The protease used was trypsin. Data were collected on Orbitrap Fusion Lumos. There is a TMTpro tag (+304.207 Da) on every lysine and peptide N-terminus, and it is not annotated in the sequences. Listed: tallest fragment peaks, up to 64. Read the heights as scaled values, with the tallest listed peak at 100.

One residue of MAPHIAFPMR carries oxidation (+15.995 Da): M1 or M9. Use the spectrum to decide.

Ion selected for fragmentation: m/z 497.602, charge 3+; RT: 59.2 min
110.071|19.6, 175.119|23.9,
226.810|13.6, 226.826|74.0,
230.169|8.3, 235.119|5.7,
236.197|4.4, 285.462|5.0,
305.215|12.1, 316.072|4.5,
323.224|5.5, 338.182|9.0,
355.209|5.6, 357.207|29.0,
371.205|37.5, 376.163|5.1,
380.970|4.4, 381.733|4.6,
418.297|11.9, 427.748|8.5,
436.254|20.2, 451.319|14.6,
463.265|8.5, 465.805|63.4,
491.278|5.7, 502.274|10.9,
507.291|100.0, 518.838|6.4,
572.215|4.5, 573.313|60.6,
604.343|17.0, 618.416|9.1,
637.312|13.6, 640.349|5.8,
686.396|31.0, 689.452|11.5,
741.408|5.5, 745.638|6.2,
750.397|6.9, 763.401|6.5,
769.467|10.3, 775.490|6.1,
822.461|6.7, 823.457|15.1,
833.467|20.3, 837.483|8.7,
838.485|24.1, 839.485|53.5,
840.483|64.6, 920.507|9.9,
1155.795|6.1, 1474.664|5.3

M9 is the modified position, so the peptide reads MAPHIAFPM[Oxidation]R. b4++ at 371.205, b1 at 436.254 and b2 at 507.291 can be matched with the modification on M9, but not with it on M1.

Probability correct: 0.99
Fragment assignments:
- 110.07: immonium H
- 175.12: y1
- 305.22: cleaved tag
- 355.21: y3-CH4SO
- 371.21: b4++
- 427.75: b5++
- 436.25: b1
- 463.27: b6++
- 502.27: y4-CH4SO
- 507.29: b2
- 573.31: y5-CH4SO
- 604.34: b3
- 637.31: y5
- 686.40: y6-CH4SO
- 741.41: b4
- 750.40: y6
- 823.46: y7-CH4SO
- 920.51: y8-CH4SO